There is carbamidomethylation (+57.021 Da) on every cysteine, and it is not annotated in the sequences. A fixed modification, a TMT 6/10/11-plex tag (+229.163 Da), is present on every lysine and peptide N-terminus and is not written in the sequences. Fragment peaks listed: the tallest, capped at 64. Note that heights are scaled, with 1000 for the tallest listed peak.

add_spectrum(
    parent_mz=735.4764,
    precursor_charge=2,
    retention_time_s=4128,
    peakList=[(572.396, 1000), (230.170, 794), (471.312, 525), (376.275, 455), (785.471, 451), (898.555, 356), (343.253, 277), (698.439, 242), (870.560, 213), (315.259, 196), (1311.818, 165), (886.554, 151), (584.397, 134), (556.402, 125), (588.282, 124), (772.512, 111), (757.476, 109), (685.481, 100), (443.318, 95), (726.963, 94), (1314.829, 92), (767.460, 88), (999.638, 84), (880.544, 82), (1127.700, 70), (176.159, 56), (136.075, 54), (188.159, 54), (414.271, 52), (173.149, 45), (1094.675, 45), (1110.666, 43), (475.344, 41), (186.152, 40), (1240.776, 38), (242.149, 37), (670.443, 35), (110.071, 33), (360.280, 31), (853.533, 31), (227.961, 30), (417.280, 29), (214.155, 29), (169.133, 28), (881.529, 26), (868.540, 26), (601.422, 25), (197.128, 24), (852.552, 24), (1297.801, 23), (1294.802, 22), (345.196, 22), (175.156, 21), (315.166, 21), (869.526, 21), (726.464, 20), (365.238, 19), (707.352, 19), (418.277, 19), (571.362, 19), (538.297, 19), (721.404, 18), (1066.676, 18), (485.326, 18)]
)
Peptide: LQINSLPVK
Assignment confidence: near certain
PTMs: only the fixed ones | Chemical formula: C62[13C]8H122N14[15N]2O17 | Calculated monoisotopic mass: 1468.9383 Da | Precursor mass error: -0.0 ppm | Precursor neutral mass: 1468.938 Da | Residues whose order the peaks leave open: none
Assigned peaks:
- 169.13: internal PV-CO
- 197.13: internal PV
- 214.16: internal QI-CO
- 230.17: tag ion
- 242.15: internal QI
- 315.17: internal INS
- 315.26: a1+
- 343.25: b1+
- 376.28: y1+
- 443.32: a2+
- 471.31: b2+
- 475.34: y2+
- 556.40: a3+
- 572.40: y3+
- 584.40: b3+
- 670.44: a4+
- 685.48: y4+
- 698.44: b4+
- 726.46: precursor-H2O++
- 726.96: precursor-NH3++
- 757.48: a5+
- 767.46: b5-H2O+
- 772.51: y5+
- 785.47: b5+
- 868.54: y6-H2O+
- 869.53: y6-NH3+
- 870.56: a6+
- 880.54: b6-H2O+
- 881.53: b6-NH3+
- 886.55: y6+
- 898.56: b6+
- 999.64: y7+
- 1066.68: a8+
- 1094.68: b8+
- 1110.67: y8-NH3+
- 1127.70: y8+

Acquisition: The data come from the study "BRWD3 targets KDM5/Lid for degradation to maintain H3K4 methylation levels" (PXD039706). Source organism: Drosophila melanogaster. Sample conditions: material: embryos; time: 18-24 h after egg laying; extract: anti-HA immunoprecipitation; mixed conditions: BRWD3-HA IP and Oregon-R control IP, 3 replicates each. Proteins were subjected to digestion with trypsin. Acquired on Orbitrap Fusion with HCD.